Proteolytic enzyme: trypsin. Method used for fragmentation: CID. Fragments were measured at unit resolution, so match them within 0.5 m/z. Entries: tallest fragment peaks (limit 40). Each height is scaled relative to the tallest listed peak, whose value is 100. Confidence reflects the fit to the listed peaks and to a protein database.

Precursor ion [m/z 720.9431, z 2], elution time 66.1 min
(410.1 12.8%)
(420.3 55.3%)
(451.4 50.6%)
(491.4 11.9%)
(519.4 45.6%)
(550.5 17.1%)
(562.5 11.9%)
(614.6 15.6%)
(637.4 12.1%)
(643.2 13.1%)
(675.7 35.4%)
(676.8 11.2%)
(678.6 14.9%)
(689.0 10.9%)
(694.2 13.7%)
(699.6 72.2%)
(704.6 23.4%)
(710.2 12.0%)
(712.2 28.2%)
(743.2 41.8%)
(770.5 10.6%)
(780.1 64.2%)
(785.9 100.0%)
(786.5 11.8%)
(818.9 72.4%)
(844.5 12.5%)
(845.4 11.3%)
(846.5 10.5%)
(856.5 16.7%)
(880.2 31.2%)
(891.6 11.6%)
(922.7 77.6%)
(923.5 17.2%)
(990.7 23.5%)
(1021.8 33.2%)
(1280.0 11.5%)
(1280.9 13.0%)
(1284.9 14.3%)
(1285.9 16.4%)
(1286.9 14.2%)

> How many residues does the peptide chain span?
It has 7 residues.

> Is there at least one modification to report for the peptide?
Yes. The peptide carries the following: a TMTpro tag on the N-terminus and a TMTpro tag on K7.

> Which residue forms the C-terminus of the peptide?
It is lysine (K).

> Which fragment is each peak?
420.3 is b1; 451.4 is y1; 491.4 is a2; 519.4 is b2; 550.5 is y2; 678.6 is y3; 712.2 is precursor-H2O^2; 891.6 is b5; 922.7 is y5; 923.5 is y5 isotope; 990.7 is b6; 1021.8 is y6

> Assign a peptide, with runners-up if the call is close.
#1 (tmtpro)-DVPFQVK(tmtpro): 95%